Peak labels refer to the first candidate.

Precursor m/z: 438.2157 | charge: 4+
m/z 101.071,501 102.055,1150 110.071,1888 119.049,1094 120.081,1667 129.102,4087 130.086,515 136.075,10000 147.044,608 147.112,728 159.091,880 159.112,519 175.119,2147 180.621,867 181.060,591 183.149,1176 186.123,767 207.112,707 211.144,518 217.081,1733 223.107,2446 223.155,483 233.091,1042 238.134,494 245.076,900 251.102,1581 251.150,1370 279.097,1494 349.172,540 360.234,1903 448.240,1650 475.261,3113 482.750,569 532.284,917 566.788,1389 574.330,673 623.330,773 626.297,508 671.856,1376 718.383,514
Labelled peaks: y1 +R (175.12), y3 +GK (360.23), y3 2+ (180.62), y4 +N(deam) (475.26), y4 2+ (238.13), y4 3+ (159.09), y5 +V (574.33), y7 +GS (718.38), y11 2+ (566.79), y12 2+ +L (623.33), y13 2+ +P (671.86), y13 3+ (448.24), b2 +YD (279.10), a2 (251.10), int. PL-CO (183.15), int. GK (186.12), int. PL (211.14), int. DE-CO (217.08), int. DE (245.08), imm(E) (102.06), imm(Y) (136.08)
Candidate peptides: {"YDEPLGKNDGSVN(deam)GKR": "very high, 99%"}
Modifications: deamidation on N13; Molecular formula: C73H116N22O28; Calculated mass: 1748.8329 Da; Cleavages seen: 9 of 15; Protein match: Tubulin-folding cofactor B (TBCB, Q99426); Position in protein: 197-212; Species: Homo sapiens; Precursor neutral mass: 1748.834 Da; Stretches of unproven order: Y1-D2, G6-D9, G10-S11, G14-K15

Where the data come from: Species: Homo sapiens. For digestion, trypsin was used. Fragmented by HCD.